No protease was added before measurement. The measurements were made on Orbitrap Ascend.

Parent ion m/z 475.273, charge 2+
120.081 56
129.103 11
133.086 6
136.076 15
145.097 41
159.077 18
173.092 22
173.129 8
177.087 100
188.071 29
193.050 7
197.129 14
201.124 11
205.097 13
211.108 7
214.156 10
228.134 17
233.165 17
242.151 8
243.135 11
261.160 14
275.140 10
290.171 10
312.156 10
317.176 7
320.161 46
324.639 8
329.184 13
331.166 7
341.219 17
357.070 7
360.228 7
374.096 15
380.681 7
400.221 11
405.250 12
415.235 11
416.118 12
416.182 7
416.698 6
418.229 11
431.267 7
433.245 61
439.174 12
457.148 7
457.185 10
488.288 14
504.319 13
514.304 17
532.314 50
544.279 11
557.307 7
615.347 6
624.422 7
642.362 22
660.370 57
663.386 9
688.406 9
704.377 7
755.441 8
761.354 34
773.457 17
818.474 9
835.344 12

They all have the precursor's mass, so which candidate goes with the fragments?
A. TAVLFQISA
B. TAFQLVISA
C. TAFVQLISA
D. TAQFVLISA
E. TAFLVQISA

E, TAFLVQISA.

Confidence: 0.99
What each peak is: 120.081 is F immonium; 145.097 is a2; 159.077 is y2-H2O; 173.092 is b2; 173.129 is int. IS-CO; 177.087 is y2; 201.124 is int. IS; 214.156 is int. QI-CO; 228.134 is int. VQ; 233.165 is int. FL-CO; 242.151 is int. QI; 261.160 is int. FL; 290.171 is y3; 320.161 is b3; 329.184 is int. QIS; 341.219 is int. LVQ; 360.228 is int. FLV; 400.221 is y4-H2O; 405.250 is a4; 415.235 is b4-H2O; 418.229 is y4; 431.267 is int. AFLV; 433.245 is b4; 488.288 is int. FLVQ; 504.319 is a5; 514.304 is b5-H2O; 532.314 is b5; 642.362 is b6-H2O; 660.370 is b6; 755.441 is b7-H2O; 773.457 is b7